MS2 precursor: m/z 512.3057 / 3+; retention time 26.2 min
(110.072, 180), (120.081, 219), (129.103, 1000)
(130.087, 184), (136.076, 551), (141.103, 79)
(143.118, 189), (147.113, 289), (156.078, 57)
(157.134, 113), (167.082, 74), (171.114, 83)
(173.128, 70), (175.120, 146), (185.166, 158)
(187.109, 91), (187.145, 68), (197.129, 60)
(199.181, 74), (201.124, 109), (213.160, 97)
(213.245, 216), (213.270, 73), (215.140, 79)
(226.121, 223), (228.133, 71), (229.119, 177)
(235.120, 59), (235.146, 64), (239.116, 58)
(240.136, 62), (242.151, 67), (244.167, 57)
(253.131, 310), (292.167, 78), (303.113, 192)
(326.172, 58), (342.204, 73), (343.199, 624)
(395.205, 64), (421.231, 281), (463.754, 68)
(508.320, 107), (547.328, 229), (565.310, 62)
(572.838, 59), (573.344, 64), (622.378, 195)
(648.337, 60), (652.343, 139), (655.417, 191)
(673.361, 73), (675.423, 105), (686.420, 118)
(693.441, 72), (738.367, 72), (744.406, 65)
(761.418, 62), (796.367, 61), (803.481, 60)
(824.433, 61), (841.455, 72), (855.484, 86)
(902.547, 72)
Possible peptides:
1. YKVEIVQKPFGVK - 99%
Elemental formula: C74H119N17O18
Precursor error: +2.2 ppm
Bonds covered: 9 of 12
Protein match: Sucrase-isomaltase, intestinal (si, A0AC58HWA7)
Organism: Danio rerio
Measured neutral mass: 1533.895 Da
Order not fixed by the main ion series: P9-V12
Fragment ions:
(110.072, 180) [?], (120.081, 219) [imm F], (129.103, 1000) [y1-H2O]
(130.087, 184) [y1-NH3], (136.076, 551) [imm Y], (141.103, 79) [?]
(143.118, 189) [?], (147.113, 289) [y1], (156.078, 57) [?]
(157.134, 113) [?], (167.082, 74) [?], (171.114, 83) [?]
(173.128, 70) [?], (175.120, 146) [?], (185.166, 158) [?]
(187.109, 91) [?], (187.145, 68) [?], (197.129, 60) [?]
(199.181, 74) [?], (201.124, 109) [?], (213.160, 97) [?]
(213.245, 216) [?], (213.270, 73) [?], (215.140, 79) [?]
(226.121, 223) [?], (228.133, 71) [?], (229.119, 177) [?]
(235.120, 59) [?], (235.146, 64) [?], (239.116, 58) [?]
(240.136, 62) [?], (242.151, 67) [?], (244.167, 57) [?]
(253.131, 310) [?], (292.167, 78) [b2], (303.113, 192) [?]
(326.172, 58) [?], (342.204, 73) [int(VEI)], (343.199, 624) [?]
(395.205, 64) [?], (421.231, 281) [?], (463.754, 68) [?]
(508.320, 107) [y9++], (547.328, 229) [y5], (565.310, 62) [?]
(572.838, 59) [y10++], (573.344, 64) [y10++ isotope], (622.378, 195) [y11++]
(648.337, 60) [?], (652.343, 139) [?], (655.417, 191) [?]
(673.361, 73) [?], (675.423, 105) [y6], (686.420, 118) [y12++]
(693.441, 72) [?], (738.367, 72) [?], (744.406, 65) [?]
(761.418, 62) [?], (796.367, 61) [?], (803.481, 60) [y7]
(824.433, 61) [?], (841.455, 72) [?], (855.484, 86) [?]
(902.547, 72) [y8]

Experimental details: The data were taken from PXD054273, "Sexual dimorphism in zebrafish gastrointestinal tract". Source species: Danio rerio. Conditions of this sample: material: gastrointestinal tract. Digestion was done with trypsin. Tandem mass spectra were obtained on Q Exactive HF by means of HCD fragmentation.